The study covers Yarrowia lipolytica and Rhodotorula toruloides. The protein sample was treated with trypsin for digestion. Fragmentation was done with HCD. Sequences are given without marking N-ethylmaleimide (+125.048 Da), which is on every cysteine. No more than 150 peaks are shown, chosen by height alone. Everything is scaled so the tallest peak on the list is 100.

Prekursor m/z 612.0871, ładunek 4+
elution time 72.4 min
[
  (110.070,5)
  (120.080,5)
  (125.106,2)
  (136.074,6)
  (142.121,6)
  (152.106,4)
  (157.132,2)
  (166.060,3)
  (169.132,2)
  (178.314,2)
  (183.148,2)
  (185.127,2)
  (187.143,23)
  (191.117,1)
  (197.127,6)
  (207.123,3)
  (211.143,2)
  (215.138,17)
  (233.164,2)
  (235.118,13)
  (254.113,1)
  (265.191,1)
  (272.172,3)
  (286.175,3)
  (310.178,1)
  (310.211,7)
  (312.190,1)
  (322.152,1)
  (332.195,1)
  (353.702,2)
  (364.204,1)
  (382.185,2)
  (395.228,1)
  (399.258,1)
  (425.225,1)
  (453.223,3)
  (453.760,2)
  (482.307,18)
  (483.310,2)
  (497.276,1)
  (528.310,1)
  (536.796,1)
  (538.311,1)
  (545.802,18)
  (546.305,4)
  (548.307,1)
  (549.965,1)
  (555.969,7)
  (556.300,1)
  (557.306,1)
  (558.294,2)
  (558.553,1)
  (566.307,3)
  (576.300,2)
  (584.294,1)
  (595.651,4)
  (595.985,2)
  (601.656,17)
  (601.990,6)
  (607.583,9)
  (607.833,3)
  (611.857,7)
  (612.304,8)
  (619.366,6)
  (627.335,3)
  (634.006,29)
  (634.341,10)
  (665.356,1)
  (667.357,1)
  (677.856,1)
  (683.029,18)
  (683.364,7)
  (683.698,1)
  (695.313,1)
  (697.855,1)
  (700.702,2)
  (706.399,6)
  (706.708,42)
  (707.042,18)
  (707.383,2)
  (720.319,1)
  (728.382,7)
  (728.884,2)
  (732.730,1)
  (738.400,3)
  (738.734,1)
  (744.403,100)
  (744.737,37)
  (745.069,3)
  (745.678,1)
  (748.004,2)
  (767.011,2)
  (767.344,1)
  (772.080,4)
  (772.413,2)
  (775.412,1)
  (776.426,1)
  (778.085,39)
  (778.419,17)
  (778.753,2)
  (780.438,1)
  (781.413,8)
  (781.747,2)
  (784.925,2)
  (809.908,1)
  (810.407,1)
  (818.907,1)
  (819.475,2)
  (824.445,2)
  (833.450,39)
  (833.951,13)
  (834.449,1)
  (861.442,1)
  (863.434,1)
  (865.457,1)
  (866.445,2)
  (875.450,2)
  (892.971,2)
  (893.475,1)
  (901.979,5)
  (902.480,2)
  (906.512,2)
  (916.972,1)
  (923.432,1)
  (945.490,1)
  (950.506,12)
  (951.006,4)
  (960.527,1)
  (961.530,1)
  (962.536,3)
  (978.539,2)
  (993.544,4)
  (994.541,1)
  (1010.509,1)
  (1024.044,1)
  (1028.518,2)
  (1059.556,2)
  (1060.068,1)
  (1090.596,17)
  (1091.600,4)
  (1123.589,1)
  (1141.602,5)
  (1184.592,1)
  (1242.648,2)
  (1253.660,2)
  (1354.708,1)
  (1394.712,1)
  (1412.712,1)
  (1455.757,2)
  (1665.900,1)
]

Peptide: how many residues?
Residues: 22.

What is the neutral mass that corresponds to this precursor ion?
2444.319 Da, i.e. (m/z − 1.00728) × 4.

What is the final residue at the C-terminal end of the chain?
Arginine, i.e. R.

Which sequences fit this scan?
1. LTLAFPHPITTYPSSLSHPIPR [99%]

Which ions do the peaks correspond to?
272.172 is y2; 482.307 is y4; 619.366 is y5; 706.399 is y6; 353.702 is y6 2+; 819.475 is y7; 906.512 is y8; 453.760 is y8 2+; 993.544 is y9; 497.276 is y9 2+; 1090.596 is y10; 545.802 is y10 2+; 364.204 is y10 3+; 1253.660 is y11; 627.335 is y11 2+; 1354.708 is y12; 677.856 is y12 2+; 1455.757 is y13; 728.382 is y13 2+; 784.925 is y14 2+; 1665.900 is y15; 833.450 is y15 2+; 555.969 is y15 3+; 901.979 is y16 2+; 601.656 is y16 3+; 950.506 is y17 2+; 634.006 is y17 3+; 1024.044 is y18 2+; 683.029 is y18 3+; 1059.556 is y19 2+; 706.708 is y19 3+; 744.403 is y20 3+; 558.553 is y20 4+; 778.085 is y21 3+; 215.138 is b2; 399.258 is b4; 780.438 is b7; 536.796 is y10-H2O 2+; 824.445 is y15-H2O 2+; 892.971 is y16-H2O 2+; 197.127 is b2-H2O; 310.211 is b3-H2O; 187.143 is a2; 607.583 is prec-H2O 4+; 607.833 is prec-NH3 4+; 157.132 is internal LA-CO; 183.148 is internal PI-CO; 185.127 is internal LA; 207.123 is internal PH-CO; 211.143 is internal PI; 235.118 is internal PH; 286.175 is internal TLA; 312.190 is internal PIT; 322.152 is internal SHP; 332.195 is internal LAF; 382.185 is internal FPH; 453.223 is internal AFPH; 546.305 is internal PHPIT; 576.300 is internal PITTY; 110.070 is imm. H; 120.080 is imm. F; 136.074 is imm. Y; 483.310 is y4 13C; 556.300 is y15 3+ 13C; 601.990 is y16 3+ 13C; 634.341 is y17 3+ 13C; 683.364 is y18 3+ 13C; 683.698 is y18 3+ 13C2; 707.042 is y19 3+ 13C; 728.884 is y13 2+ 13C; 744.737 is y20 3+ 13C; 745.069 is y20 3+ 13C2; 778.419 is y21 3+ 13C; 778.753 is y21 3+ 13C2; 833.951 is y15 2+ 13C; 834.449 is y15 2+ 13C2; 893.475 is y16-H2O 2+ 13C; 902.480 is y16 2+ 13C; 951.006 is y17 2+ 13C; 994.541 is y9 13C; 1091.600 is y10 13C